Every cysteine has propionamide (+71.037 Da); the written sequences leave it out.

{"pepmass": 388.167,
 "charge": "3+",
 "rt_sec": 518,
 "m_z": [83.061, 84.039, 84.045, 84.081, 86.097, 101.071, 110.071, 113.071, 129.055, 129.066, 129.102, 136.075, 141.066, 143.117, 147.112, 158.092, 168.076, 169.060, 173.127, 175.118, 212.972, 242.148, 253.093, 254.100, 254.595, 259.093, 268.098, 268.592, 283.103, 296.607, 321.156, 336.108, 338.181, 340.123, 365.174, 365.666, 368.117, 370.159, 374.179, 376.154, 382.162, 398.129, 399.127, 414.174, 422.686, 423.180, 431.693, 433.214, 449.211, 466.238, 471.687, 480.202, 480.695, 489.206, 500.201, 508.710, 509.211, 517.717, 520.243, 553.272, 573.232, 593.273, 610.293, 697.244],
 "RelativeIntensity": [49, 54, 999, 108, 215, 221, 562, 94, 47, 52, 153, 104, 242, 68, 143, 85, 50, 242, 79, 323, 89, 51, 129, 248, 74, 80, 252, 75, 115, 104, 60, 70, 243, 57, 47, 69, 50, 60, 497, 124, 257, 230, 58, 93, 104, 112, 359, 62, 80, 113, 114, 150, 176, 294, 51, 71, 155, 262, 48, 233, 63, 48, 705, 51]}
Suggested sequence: QGN(+0.98)DHGSQYR [confident, 98%]
Elemental formula: C46H67N17O19 | Calculated mass: 1161.4799 Da | Source protein: Mitochondrial peptide methionine sulfoxide reductase (MSRA, P54149) | Protein's organism: Bos taurus | Neutral mass: 1161.479 Da | Order taken from the database: none
Peak identities: 175.118 = y1 | 338.181 = y2 | 466.238 = y3 | 553.272 = y4 | 610.293 = y5 | 374.179 = y6++ | 431.693 = y7++ | 489.206 = y8++ | 517.717 = y9++ | 321.156 = y2-NH3 | 449.211 = y3-NH3 | 365.174 = y6-H2O++ | 365.666 = y6-NH3++ | 422.686 = y7-H2O++ | 423.180 = y7-NH3++ | 480.202 = y8-H2O++ | 480.695 = y8-NH3++ | 508.710 = y9-H2O++ | 168.076 = b2-H2O | 169.060 = b2-NH3 | 283.103 = b3-H2O | 398.129 = b4-H2O | 268.098 = b5-H2O++ | 268.592 = b5-NH3++ | 296.607 = b6-H2O++ | 340.123 = b7-H2O++ | 101.071 = a1 | 158.092 = a2 | 382.162 = precursor-H2O+++ | 253.093 = internal-DH | 368.117 = internal-N(+0.98)DH | 84.045 = immonium Q-NH3 | 110.071 = immonium H | 136.075 = immonium Y

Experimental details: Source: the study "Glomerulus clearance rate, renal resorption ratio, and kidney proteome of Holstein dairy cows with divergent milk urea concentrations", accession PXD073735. The biological source of the sample is Bos taurus. Sample details: strain: German Holstein; material: kidney cortex and medulla; medium: total mixed ration, 15% crude protein. Peptides were generated by digestion with trypsin. Data acquired on Q Exactive HF.